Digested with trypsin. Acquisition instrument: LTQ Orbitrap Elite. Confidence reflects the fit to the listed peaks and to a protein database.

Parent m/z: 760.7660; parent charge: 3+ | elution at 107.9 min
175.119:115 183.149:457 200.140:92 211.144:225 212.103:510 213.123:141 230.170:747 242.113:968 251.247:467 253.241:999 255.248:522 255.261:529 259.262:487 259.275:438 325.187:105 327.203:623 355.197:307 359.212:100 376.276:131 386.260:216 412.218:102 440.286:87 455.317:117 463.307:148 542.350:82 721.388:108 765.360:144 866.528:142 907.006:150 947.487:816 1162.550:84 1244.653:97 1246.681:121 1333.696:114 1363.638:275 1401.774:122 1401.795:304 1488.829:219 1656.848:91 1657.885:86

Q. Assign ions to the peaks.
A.
y1: 376.276
y2: 463.307
y4: 721.388
y6: 947.487
y8: 1401.795
y9: 1488.829
y12++: 907.006
b3: 242.113
b4: 355.197
a4: 327.203
int(IPN): 325.187
int(PNIS): 412.218
int(SPK(+229.16)): 542.350
int(PNISPK(+229.16)): 866.528
whole tag: 230.170

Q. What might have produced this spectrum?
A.
- SGPLIPNISPK(+229.16)PEEESK(+229.16) (99%)

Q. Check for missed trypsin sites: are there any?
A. Missed sites: 0.

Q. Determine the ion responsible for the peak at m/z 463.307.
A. m/z 463.307 is identified as y2, representing the last 2 residues (SK), charge 1+.

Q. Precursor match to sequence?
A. From the calculated m/z, 760.7666, an error of -0.7 ppm follows.

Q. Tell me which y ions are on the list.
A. y1, y2, y4, y6, y8, y9 and y12.